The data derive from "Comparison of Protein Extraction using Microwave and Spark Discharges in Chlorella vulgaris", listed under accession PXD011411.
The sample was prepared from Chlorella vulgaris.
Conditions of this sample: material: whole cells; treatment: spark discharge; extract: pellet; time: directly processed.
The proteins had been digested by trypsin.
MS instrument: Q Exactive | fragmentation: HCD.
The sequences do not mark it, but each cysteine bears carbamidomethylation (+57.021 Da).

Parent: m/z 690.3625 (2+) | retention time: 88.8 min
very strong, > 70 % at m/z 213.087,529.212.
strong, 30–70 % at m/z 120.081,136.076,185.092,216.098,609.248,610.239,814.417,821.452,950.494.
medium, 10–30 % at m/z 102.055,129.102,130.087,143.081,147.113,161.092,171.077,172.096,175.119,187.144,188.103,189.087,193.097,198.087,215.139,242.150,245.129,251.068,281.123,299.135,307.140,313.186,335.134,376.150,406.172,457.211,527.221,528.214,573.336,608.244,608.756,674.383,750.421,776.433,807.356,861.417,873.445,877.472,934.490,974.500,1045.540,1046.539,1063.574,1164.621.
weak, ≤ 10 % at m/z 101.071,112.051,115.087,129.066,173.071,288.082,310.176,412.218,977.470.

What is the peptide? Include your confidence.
{"NTTLEFTGEVLR": "almost certain"}

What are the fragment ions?
102.055 Imm-E; 120.081 Imm-F; 175.119 y1; 188.103 a2; 198.087 b2-H2O; 216.098 b2; 299.135 b3-H2O; 412.218 b4-H2O; 573.336 y5; 674.383 y6; 821.452 y7; 950.494 y8; 1063.574 y9; 1164.621 y10

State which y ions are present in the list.
y1, y5, y6, y7, y8, y9 and y10.

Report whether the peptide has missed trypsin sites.
None were missed.